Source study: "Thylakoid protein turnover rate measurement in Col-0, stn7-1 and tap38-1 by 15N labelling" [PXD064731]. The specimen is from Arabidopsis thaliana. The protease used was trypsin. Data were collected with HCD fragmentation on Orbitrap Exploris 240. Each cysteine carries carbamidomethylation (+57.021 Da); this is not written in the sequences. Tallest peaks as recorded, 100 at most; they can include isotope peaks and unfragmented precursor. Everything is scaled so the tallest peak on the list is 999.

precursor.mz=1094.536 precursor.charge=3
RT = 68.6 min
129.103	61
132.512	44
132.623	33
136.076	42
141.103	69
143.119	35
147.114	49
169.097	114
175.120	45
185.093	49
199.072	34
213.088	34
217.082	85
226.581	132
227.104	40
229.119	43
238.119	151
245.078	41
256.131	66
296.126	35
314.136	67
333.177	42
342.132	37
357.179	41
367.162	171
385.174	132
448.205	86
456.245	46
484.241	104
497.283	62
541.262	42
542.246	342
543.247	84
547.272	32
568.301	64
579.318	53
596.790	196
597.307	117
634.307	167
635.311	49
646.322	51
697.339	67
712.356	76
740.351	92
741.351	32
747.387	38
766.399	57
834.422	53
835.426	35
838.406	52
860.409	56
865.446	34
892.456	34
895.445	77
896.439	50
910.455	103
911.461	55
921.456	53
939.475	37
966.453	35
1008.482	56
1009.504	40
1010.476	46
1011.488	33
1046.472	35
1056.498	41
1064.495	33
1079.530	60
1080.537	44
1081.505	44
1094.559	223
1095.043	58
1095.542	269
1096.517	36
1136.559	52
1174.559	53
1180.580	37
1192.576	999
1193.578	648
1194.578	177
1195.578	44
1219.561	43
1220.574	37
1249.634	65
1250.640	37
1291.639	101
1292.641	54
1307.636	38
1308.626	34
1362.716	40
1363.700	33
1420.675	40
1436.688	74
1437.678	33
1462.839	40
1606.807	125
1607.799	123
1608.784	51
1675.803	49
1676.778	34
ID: AVPDTLDPTPEILDEPASEVPSSSSISVDADK
P(correct): 99%
Formula: C140H225N33O57 | Monoisotopic mass: 3280.5722 Da | Explained intensity: 65% | Bond coverage: 19 of 31 | Organism: Arabidopsis thaliana | Neutral mass: 3280.586 Da
Assigned peaks: y1+ at 147.114, y3+ at 333.177, y4+ at 448.205, y5+ at 547.272, y6+ at 634.307, y7+ at 747.387, y8+ at 834.422, y9+ at 921.456, y10+ at 1008.482, y12+ at 1192.576, y12++ at 596.790, y13+ at 1291.639, y13++ at 646.322, y14+ at 1420.675, y17+ at 1675.803, y17++ at 838.406, b5+ at 484.241, b7+ at 712.356, b9+ at 910.455, b11+ at 1136.559, b12+ at 1249.634, b13+ at 1362.716, y1-H2O+ at 129.103, y12-H2O+ at 1174.559, b6-H2O+ at 579.318, a2+ at 143.119, a5+ at 456.245, int PA-CO at 141.103, int PA at 169.097, int PS at 185.093, int DT-H2O at 199.072, int PD at 213.088, int DT at 217.082, int PE at 227.104, int LD at 229.119, int PAS-H2O at 238.119, int DE at 245.078, int PAS at 256.131, int PDT-H2O at 296.126, int PDT at 314.136, int DEP at 342.132, int EPAS at 385.174, int PDTLD at 542.246, int PEILD at 568.301, int PEILDE at 697.339, int PDTLD iso1 at 543.247, y6+ iso1 at 635.311, y8+ iso1 at 835.426, b9+ iso1 at 911.461, y12+ iso1 at 1193.578, y12+ iso2 at 1194.578, y12+ iso3 at 1195.578, b12+ iso1 at 1250.640, y13+ iso1 at 1292.641